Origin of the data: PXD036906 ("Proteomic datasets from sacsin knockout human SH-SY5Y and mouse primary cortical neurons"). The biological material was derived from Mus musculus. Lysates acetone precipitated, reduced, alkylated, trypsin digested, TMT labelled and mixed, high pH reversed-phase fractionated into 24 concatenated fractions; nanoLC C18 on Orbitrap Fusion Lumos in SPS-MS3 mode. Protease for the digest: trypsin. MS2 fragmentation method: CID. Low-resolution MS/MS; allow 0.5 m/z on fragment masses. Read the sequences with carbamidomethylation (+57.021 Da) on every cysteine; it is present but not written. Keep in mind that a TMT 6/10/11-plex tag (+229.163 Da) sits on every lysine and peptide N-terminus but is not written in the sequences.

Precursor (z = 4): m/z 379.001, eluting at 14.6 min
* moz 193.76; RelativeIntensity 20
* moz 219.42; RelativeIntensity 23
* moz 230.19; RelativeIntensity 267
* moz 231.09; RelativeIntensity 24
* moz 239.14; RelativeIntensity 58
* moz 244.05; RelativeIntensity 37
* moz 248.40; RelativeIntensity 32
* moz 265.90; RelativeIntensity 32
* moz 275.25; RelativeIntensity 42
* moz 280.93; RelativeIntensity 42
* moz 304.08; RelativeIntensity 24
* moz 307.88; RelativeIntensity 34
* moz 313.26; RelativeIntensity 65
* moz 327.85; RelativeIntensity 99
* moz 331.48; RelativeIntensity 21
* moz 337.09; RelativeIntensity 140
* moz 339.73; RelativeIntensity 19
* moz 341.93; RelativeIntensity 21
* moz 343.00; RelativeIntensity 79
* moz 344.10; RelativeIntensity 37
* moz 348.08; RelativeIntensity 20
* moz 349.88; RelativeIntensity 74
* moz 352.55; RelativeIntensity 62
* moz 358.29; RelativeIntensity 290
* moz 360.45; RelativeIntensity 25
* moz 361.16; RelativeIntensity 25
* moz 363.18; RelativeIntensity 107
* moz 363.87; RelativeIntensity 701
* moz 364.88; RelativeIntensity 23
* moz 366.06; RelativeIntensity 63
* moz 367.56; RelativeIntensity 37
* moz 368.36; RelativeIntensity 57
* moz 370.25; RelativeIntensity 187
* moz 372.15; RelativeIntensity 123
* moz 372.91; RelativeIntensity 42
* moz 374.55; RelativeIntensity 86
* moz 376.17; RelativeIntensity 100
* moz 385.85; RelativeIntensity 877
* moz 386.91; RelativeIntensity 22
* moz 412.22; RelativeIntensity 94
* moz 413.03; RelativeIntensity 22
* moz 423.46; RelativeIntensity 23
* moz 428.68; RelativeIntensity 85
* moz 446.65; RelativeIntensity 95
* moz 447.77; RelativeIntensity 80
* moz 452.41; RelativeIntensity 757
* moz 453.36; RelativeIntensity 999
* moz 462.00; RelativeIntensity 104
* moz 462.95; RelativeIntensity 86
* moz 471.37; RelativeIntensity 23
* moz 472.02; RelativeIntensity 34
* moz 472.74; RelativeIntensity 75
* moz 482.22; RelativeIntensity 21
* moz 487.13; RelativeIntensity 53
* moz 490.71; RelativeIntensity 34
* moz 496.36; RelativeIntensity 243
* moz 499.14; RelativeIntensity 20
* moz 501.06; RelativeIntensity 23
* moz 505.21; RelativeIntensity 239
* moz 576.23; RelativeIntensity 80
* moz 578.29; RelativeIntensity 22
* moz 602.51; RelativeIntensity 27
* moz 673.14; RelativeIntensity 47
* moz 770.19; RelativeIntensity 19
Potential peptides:
- RKPPAEK, probability 0.95
PTMs: only the fixed ones; Molecular formula: C60[13C]12H124N15[15N]3O16; Calculated monoisotopic mass: 1511.9756 Da; Matched intensity: 26%; Bonds covered: 4 of 6; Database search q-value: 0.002; Order taken from the database: R1-K2
Annotation: y1 376.17; y2 505.21; y3 576.23; y5++ 385.85; b2++ 372.15; y4++ or b5+++ 337.09; a1 or y1-H2O 358.29; parent-H2O++++ 374.55